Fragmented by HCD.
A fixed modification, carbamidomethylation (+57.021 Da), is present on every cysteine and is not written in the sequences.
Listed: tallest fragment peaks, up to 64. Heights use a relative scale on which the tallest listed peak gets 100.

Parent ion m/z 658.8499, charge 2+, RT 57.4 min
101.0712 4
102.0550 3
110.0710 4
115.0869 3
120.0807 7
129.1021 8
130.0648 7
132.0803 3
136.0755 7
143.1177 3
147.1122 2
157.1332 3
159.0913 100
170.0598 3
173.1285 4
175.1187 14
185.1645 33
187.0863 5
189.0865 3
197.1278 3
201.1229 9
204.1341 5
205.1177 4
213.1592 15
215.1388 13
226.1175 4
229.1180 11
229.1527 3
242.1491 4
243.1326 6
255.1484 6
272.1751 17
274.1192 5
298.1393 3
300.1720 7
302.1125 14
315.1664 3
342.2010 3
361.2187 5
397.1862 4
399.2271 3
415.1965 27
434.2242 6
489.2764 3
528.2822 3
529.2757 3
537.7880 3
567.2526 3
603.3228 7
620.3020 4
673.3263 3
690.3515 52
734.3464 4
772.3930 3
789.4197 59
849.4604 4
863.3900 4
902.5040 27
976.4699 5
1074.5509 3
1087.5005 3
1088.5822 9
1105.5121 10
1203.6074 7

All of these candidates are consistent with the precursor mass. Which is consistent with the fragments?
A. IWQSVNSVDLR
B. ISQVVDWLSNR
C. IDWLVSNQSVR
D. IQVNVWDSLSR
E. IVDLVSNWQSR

Option C. For the b and y ions, the match counts are 3 for A, 4 for B, 12 for C, 4 for D and 3 for E.

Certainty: 99%
Marked peaks:
  101.0712 Imm-Q
  159.0913 Imm-W
  175.1187 y1
  185.1645 int(LV-CO)
  201.1229 a2
  213.1592 int(LV)
  229.1180 b2
  272.1751 int(WL-CO)
  274.1192 int(DW-CO)
  300.1720 int(WL)
  302.1125 int(DW)
  315.1664 int(QSV)
  361.2187 y3
  397.1862 b3-H2O
  415.1965 b3
  489.2764 y4
  528.2822 b4
  603.3228 y5
  673.3263 y6-NH3
  690.3515 y6
  772.3930 y7-NH3
  789.4197 y7
  902.5040 y8
  1088.5822 y9
  1203.6074 y10